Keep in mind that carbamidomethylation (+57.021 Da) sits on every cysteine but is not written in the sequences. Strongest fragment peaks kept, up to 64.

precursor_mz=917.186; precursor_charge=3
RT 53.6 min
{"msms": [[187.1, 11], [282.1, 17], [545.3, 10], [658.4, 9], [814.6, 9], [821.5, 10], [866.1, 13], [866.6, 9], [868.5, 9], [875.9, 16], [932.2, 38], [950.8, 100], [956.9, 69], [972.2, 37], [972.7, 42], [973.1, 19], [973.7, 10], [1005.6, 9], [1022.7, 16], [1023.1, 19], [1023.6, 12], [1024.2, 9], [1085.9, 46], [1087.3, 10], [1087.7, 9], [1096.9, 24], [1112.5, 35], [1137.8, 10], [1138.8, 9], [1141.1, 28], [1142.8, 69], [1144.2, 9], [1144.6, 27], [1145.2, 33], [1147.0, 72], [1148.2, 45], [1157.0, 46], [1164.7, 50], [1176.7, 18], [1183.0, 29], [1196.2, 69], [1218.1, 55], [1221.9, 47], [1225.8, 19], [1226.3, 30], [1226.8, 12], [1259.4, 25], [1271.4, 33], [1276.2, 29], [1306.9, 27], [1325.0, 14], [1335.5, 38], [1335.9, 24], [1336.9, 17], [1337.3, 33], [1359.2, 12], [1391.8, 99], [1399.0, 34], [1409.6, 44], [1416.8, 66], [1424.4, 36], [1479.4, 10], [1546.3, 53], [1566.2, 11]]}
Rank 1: VSLYNETPDGPIKPTPLIGVLGLIDK
Est. probability: 90%
Calculated monoisotopic mass: 2748.5313 Da; Matched intensity: 13%; Bonds covered: 11 of 25; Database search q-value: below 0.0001; Protein's organism: Nitrosopumilus maritimus; Precursor neutral mass: 2748.536 Da; Order not fixed by the main ion series: V1-S2, E6-T7, P8-D9, G10-K13, P14-T15, P16-I18, G19-V20, G22-K26
Fragment matches:
- 187.1: b2
- 282.1: b3-H2O
- 545.3: y5
- 658.4: y6
- 814.6: y8
- 866.1: y17++
- 972.2: y19++
- 1022.7: y20++ or y10-H2O
- 1087.3: y21++
- 1137.8: y11
- 1138.8: y11 isotope
- 1144.6: y22++
- 1225.8: y23++
- 1335.9: y13
- 1336.9: y13 isotope

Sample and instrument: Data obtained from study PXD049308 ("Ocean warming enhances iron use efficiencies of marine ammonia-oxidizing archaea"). The sample derives from Nitrosopumilus maritimus SCM1. Sample details: strain: SCM1; material: whole cells; medium: trace metal clean medium with 1 mM ammonia. The proteins were cleaved with trypsin. Instrument: Orbitrap Fusion. MS2 resolution: low (0.5 m/z tolerance).